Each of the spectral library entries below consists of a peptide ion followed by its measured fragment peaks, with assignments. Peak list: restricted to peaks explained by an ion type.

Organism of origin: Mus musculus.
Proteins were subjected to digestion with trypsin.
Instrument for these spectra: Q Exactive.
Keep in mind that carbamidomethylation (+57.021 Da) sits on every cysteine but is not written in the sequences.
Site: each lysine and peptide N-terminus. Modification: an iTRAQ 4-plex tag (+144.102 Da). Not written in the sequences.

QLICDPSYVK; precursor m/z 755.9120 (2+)
[133.043,2] = imm C(cam)
[136.076,13] = imm Y
[145.108,26] = tag ion
[167.081,3] = int(PS-H2O)
[185.092,4] = int(PS)
[245.172,11] = a1
[273.168,53] = b1
[274.187,2] = y1-NH3
[276.064,9] = int(CD)
[291.214,59] = y1
[330.144,7] = int(PSY-H2O)
[348.154,10] = int(PSY)
[358.257,5] = a2
[369.223,2] = y5++
[386.251,39] = b2
[389.147,3] = int(ICD)
[390.283,37] = y2
[471.341,6] = a3
[482.309,2] = b3-NH3
[499.336,21] = b3
[553.346,19] = y3
[622.367,3] = y4-H2O
[631.370,2] = a4
[640.379,10] = y4
[659.370,4] = b4
[719.422,8] = y5-H2O
[737.432,100] = y5
[746.905,3] = p-H2O++
[747.401,5] = p-NH3++
[774.394,28] = b5
[852.459,4] = y6
[940.468,4] = b7-H2O
[958.476,2] = b7
[1012.488,10] = y7
[1125.572,6] = y8
[1238.659,4] = y9
Confidence: confident, 99%

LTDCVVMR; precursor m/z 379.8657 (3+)
[104.053,6] = imm M
[112.087,4] = imm R-NH3
[133.043,13] = imm C(cam)
[145.109,100] = tag ion
[158.092,18] = y1-NH3
[175.119,73] = y1
[230.198,34] = a1
[258.193,58] = b1
[289.133,17] = y2-NH3
[306.159,32] = y2
[341.231,5] = b2-H2O
[359.240,10] = b2
[388.200,4] = y3-NH3
[405.225,48] = y3
[474.267,45] = b3
[504.296,9] = y4
[606.301,6] = a4
[634.298,6] = b4
Confidence: confident, 99%

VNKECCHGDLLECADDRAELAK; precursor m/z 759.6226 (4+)
[110.071,44] = imm H
[133.043,9] = imm C(cam)
[145.109,39] = tag ion
[195.088,7] = int(HG)
[216.182,8] = a1
[244.177,7] = b1
[286.140,13] = int(GDL)
[291.215,52] = y1
[298.096,6] = int(CH)
[310.114,12] = int(HGD)
[315.713,5] = b3++
[347.101,4] = int(CAD)
[362.252,34] = y2
[380.234,10] = b4++
[407.749,6] = y6-NH3++
[416.262,50] = y6++
[423.198,6] = int(HGDL)
[460.247,11] = b5++
[463.548,8] = b9+++
[473.775,80] = y7++
[475.336,24] = y3
[516.288,7] = int(NKE)
[540.262,10] = b6++
[566.807,5] = y9++
[586.371,5] = y4-H2O
[602.423,5] = a3
[604.380,12] = y4
[608.794,9] = b7++
[630.418,10] = b3
[637.305,8] = b8++
[646.823,20] = y10++
[675.416,14] = y5
[685.812,4] = b9-H2O++
[686.310,6] = b9-NH3++
[694.818,100] = b9++
[702.338,5] = y11-H2O++
[711.345,16] = y11++
[751.360,16] = b10++
[767.886,16] = y12++
[807.901,7] = b11++
[824.429,15] = y13++
[831.518,13] = y6
[872.429,6] = b12++
[881.943,7] = y14++
[891.498,6] = a5
[910.452,23] = y15++
[919.490,6] = b5
[946.544,12] = y7
[1051.524,9] = a6
[1079.528,6] = b6
[1132.610,5] = y9
[1292.639,8] = y10
[1421.678,8] = y11
Confidence: confident, 99%